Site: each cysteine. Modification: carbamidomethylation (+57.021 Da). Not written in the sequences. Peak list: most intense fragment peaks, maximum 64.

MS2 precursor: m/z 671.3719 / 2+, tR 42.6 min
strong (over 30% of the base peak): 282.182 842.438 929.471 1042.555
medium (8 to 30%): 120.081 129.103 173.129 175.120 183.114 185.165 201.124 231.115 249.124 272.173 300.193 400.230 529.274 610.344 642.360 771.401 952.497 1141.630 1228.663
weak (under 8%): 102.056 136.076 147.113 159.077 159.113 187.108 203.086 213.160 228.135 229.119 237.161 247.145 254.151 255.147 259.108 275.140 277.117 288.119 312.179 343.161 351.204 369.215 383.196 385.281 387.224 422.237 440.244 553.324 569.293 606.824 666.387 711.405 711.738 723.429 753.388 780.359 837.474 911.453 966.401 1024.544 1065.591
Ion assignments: 175.120 [y_1+]; 272.173 [y_2+]; 400.230 [y_3+]; 529.274 [y_4+]; 642.360 [y_5+]; 771.401 [y_6+]; 842.438 [y_7+]; 929.471 [y_8+]; 1042.555 [y_9+]; 1141.630 [y_10+]; 1228.663 [y_11+]; 201.124 [b_2+]; 300.193 [b_3+]; 255.147 [y_2-NH3+]; 753.388 [y_6-H2O+]; 911.453 [y_8-H2O+]; 1024.544 [y_9-H2O+]; 183.114 [b_2-H2O+]; 282.182 [b_3-H2O+]; 173.129 [a_2+]; 159.077 [internal SA]; 159.113 [internal SV-CO]; 185.165 [internal VL-CO]; 187.108 [internal SV]; 213.160 [internal VL]; 288.119 [internal SAE]; 387.224 [internal SVLS]; 102.056 [imm(E)]
Ranking: {"ISVLSAELEQPR": "confident"}
Intensity explained: 72%
Source protein: Oxidoreductase (FUG_LOCUS511796, A0A4U9EPK0)
Order not fixed by the main ion series: none

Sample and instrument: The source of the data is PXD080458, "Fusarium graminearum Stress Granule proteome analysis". Sampled organism(s): Fusarium graminearum. Digestion of the proteins employed trypsin. Data acquired on Q Exactive.